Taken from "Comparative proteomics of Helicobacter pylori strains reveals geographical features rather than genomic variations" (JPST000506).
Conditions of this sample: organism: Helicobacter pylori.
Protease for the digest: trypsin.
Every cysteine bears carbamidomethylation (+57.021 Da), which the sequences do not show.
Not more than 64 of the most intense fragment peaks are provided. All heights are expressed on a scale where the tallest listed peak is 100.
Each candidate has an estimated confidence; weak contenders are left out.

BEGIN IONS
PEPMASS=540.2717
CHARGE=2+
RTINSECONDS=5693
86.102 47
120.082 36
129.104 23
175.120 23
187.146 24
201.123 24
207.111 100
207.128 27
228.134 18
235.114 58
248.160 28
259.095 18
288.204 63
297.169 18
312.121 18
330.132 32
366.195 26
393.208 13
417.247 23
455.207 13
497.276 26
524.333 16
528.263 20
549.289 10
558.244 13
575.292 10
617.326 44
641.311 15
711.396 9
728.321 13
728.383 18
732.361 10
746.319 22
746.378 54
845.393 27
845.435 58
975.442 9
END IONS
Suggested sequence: SFVEAEEIR [almost certain, 99%]
Modifications: none
Elemental formula: C47H74N12O17
Precursor mass error: -0.6 ppm
Share of listed intensity explained: 47%
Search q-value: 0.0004
Ions assigned: 175.120 -> y(1) | 288.204 -> y(2) | 417.247 -> y(3) | 617.326 -> y(5) | 746.378 -> y(6) | 845.435 -> y(7) | 207.111 -> a(2) | 259.095 -> internal EE | 312.121 -> internal EAE-H2O | 330.132 -> internal EAE | 120.082 -> Imm-F